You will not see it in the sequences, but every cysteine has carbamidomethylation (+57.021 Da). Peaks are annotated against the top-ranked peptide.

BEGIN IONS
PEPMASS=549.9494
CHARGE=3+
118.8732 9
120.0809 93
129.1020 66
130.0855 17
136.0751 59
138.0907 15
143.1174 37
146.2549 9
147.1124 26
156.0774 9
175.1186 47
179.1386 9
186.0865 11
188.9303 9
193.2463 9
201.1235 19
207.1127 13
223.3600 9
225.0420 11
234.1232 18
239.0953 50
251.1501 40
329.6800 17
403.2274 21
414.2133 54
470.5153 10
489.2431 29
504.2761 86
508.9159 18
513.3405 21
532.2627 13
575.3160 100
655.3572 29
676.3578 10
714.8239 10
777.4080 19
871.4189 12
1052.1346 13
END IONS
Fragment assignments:
- 136.0751: immonium Y
- 175.1186: y1+
- 251.1501: b2+
- 329.6800: y6-H2O++
- 403.2274: y3+
- 414.2133: b3+
- 504.2761: y4+
- 575.3160: y5+
- 655.3572: b5+
- 676.3578: y6+
- 777.4080: y7+
- 871.4189: b7+
Proposed peptide: LHYIQTDTTATLDR (almost certain)
Mass error: -0.0 ppm
Protein's organism: Flavobacterium johnsoniae

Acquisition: The sample comes from Flavobacterium johnsoniae. Digestion: trypsin. MS instrument: Q Exactive Plus. Note that fragments of known charge are reported as if singly charged.